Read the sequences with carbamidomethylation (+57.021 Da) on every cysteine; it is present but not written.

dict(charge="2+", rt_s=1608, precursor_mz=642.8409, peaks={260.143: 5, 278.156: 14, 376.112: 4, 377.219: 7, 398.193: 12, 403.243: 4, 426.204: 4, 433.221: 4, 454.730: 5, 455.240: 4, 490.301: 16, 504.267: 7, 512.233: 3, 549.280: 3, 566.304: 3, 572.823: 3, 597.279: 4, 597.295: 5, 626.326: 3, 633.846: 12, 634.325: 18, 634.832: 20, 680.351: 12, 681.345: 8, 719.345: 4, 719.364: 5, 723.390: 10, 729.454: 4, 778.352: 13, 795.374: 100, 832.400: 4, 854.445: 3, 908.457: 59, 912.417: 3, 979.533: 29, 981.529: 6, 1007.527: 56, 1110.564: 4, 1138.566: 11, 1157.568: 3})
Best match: RVFYNDLVMK
Conf.: very strong
Precursor mass error: -1.9 ppm
Matched intensity: 82%
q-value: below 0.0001
Explained peaks: [(260.143, "y2-H2O"), (278.156, "y2"), (377.219, "y3"), (398.193, "b6++"), (403.243, "b3"), (454.730, "b7++"), (490.301, "y4"), (504.267, "b8++"), (549.280, "b4-NH3"), (566.304, "b4"), (634.325, "precursor-NH3++"), (634.832, "precursor-NH3++ isotope"), (680.351, "b5"), (719.364, "y6"), (778.352, "b6-NH3"), (795.374, "b6"), (908.457, "b7"), (979.533, "a8"), (1007.527, "b8"), (1110.564, "y9-H2O"), (1138.566, "b9")]

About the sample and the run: The sample under study is from Flavobacterium sp. F52. The sample: strain: DSM2064 (UW101); material: whole cells; medium: minimal A medium with xyloglucan. Digestion enzyme: trypsin. Note that the instrument was Orbitrap Fusion.